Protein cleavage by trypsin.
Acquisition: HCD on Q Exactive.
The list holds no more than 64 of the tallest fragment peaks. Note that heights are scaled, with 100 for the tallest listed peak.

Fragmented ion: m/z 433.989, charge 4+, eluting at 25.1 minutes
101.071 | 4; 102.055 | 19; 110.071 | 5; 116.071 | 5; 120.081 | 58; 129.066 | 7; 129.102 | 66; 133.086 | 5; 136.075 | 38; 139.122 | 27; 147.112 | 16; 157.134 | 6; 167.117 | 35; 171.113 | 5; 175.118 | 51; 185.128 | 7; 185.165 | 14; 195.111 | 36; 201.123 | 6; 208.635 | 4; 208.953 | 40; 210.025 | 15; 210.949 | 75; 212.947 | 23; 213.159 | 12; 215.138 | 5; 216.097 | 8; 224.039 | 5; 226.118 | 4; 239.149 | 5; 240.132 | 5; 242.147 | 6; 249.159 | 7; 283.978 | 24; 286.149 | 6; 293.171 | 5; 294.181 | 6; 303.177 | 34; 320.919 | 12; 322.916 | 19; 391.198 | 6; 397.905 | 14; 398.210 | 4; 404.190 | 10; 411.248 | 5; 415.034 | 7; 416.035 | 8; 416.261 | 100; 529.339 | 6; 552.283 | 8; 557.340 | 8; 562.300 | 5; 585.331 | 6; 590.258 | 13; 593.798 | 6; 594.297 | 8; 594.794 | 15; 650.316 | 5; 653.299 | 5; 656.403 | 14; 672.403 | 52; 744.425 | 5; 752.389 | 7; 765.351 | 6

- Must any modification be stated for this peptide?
  Yes, as follows: oxidation on M3.

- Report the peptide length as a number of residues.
  It contains 15 residues.

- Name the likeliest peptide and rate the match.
  1. KQM[Oxidation]ADTGKLNTLLQR	0.99

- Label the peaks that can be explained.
  175.118: y1+, 303.177: y2+, 416.261: y3+, 208.635: y3++, 529.339: y4+, 744.425: y6+, 404.190: b3+, 590.258: b5+, 552.283: b10++, 286.149: y2-NH3+, 239.149: b2-H2O+, 240.132: b2-NH3+, 120.081: b2-H2O++, 593.798: b11-H2O++, 594.297: b11-NH3++, 101.071: imm Q

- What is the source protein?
  Heterogeneous nuclear ribonucleoprotein U (HNRNPU, Q00839), residues 544 to 558.

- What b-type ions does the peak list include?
  b3, b5 and b10.

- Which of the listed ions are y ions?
  y1, y2, y3, y4 and y6.